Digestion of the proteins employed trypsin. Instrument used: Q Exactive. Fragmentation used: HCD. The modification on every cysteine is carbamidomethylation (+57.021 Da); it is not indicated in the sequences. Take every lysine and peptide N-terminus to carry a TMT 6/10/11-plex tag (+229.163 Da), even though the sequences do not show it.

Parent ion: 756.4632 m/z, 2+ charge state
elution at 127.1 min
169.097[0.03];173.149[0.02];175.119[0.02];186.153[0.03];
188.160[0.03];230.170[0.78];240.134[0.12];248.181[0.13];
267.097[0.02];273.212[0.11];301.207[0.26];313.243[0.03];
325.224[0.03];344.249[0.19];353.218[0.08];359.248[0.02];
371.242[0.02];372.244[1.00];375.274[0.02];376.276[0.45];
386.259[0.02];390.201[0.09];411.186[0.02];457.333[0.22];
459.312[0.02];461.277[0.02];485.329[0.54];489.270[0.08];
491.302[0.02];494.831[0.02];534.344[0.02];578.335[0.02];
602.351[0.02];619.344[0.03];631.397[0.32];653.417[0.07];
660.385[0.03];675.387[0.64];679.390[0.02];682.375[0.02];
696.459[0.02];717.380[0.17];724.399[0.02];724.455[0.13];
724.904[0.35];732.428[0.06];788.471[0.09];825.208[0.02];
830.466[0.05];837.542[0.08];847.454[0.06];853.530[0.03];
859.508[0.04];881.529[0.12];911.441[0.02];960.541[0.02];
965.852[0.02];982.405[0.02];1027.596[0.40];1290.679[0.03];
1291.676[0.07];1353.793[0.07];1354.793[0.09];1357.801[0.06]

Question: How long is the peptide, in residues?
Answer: 11 residues.

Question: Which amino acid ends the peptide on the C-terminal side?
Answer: K, lysine.

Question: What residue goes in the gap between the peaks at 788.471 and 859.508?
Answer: Between the peaks lies a gap of 71.037, matching alanine (A), for which the residue mass is 71.037.

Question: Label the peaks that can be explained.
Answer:
169.097,internal PA
230.170,tag ion
240.134,internal PAA
273.212,a1
301.207,b1
344.249,a2
353.218,internal AIPA
359.248,y1-17
372.244,b2
376.276,y1
457.333,a3
485.329,b3
491.302,y2
578.335,y3
653.417,b5
675.387,y4
696.459,a6
724.455,b6
788.471,y5
837.542,b7
859.508,y6
1027.596,y8

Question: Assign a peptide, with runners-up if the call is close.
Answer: AAIPAALPSDK, probability 0.99

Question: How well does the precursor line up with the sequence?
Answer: Since the calculated m/z is 756.4635, the error works out to -0.4 ppm.

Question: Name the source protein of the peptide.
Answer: Sterol 26-hydroxylase, mitochondrial (CYP27A1, Q02318), residues 29 to 39.

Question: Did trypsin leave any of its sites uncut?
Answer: Zero.